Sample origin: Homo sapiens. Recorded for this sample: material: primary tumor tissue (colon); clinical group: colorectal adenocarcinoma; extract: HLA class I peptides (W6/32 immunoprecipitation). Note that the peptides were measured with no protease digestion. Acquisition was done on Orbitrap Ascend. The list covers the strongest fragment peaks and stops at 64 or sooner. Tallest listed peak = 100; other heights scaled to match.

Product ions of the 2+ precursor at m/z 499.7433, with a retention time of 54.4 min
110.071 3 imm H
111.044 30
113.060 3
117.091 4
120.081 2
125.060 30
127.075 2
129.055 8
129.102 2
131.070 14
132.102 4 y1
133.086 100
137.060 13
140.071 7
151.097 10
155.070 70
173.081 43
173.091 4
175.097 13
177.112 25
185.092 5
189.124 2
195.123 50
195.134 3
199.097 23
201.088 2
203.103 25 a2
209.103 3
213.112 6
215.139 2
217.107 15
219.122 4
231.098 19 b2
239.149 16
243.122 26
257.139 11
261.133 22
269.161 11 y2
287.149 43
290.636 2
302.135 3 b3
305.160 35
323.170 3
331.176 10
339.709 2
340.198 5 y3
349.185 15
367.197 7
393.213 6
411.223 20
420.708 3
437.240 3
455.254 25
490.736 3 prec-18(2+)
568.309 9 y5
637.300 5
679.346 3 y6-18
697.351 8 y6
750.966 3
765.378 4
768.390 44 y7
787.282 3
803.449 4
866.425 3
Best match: TEAEIDAHL
Confidence: 99%
Modifications: none | Formula: C42H67N11O17 | Mass error: +0.4 ppm | Backbone bonds with an ion: 6 of 8 | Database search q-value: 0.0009 | Protein's organism: Homo sapiens | Measured neutral mass: 997.472 Da | Residues the ladder does not order: T1-E2, I5-D6